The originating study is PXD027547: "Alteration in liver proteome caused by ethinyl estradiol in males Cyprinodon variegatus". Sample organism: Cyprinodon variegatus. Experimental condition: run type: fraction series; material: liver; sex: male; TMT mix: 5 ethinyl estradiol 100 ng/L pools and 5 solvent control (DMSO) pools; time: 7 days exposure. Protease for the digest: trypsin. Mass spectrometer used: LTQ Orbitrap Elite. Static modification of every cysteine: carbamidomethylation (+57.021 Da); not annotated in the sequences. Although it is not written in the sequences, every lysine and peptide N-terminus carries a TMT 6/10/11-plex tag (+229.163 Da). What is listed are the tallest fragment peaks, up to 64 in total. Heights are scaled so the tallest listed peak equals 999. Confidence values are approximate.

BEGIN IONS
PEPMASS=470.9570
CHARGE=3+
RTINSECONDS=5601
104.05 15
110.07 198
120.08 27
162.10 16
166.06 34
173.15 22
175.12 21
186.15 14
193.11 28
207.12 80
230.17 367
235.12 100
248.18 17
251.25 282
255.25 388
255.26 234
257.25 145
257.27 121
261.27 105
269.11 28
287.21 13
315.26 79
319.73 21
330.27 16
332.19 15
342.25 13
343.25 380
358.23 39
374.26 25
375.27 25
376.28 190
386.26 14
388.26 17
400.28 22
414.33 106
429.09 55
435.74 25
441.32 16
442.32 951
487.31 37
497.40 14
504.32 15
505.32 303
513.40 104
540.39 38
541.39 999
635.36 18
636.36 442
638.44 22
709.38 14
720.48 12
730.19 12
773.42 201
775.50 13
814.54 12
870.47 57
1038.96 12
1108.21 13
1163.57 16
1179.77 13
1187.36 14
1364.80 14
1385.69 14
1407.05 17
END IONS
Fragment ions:
| m/z | ion |
|---|---|
| 104.05 | M immonium |
| 110.07 | H immonium |
| 207.12 | int(PH-CO) |
| 230.17 | intact tag |
| 235.12 | int(PH) |
| 269.11 | int(HM) |
| 315.26 | a1+ |
| 343.25 | b1+ |
| 376.28 | y1+ |
| 388.26 | b5++ |
| 414.33 | a2+ |
| 435.74 | y5++ |
| 442.32 | b2+ |
| 487.31 | y2-H2O+ |
| 505.32 | y2+ |
| 513.40 | a3+ |
| 541.39 | b3+ |
| 636.36 | y3+ |
| 638.44 | b4+ |
| 773.42 | y4+ |
| 775.50 | b5+ |
| 870.47 | y5+ |
Putative peptide: LVVPHMEK
Probability correct: 0.99
Modifications: only the fixed ones
Calculated mass: 1409.8470 Da
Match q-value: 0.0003
Source protein: Dehydrogenase/reductase (SDR family) member 4 (A0A3Q2DZ99)
Protein positions: 151-158
Species: Cyprinodon variegatus
Residues whose order the peaks leave open: none